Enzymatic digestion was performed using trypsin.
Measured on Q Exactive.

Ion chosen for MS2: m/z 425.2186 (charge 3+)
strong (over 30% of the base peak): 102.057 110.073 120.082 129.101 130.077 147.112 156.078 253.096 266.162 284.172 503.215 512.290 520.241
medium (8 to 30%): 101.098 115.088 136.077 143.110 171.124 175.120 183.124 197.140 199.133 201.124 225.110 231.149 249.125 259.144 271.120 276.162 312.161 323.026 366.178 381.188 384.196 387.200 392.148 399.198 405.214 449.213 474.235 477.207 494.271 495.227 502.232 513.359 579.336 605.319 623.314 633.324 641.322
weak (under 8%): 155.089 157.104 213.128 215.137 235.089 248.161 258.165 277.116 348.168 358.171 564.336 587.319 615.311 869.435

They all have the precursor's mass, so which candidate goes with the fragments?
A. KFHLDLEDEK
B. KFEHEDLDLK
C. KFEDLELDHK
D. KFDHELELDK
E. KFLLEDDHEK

Best fit: C
Ion matches (b and y): 1 for A, 3 for B, 9 for C, 1 for D and 1 for E.

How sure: 0.99
Marked peaks: y1 +K (147.112); y2 +H (284.172); y3 +D (399.198); y4 +L (512.290); y5 +E (641.322); y7 +DL (869.435); b3 +KFE (405.214); b4 +D (520.241); b5 +L (633.324); y1-H2O (129.101); y2-H2O (266.162); y3-H2O (381.188); y4-H2O (494.271); y5-H2O (623.314); y5-H2O++ (312.161); b2-NH3 (259.144); b2-NH3++ (130.077); b3-H2O (387.200); b4-H2O (502.232); b4-NH3 (503.215); b5-H2O (615.311); internal FE-CO (249.125); internal FE (277.116); internal LDH (366.178); internal FED (392.148); imm H (110.073); imm F (120.082)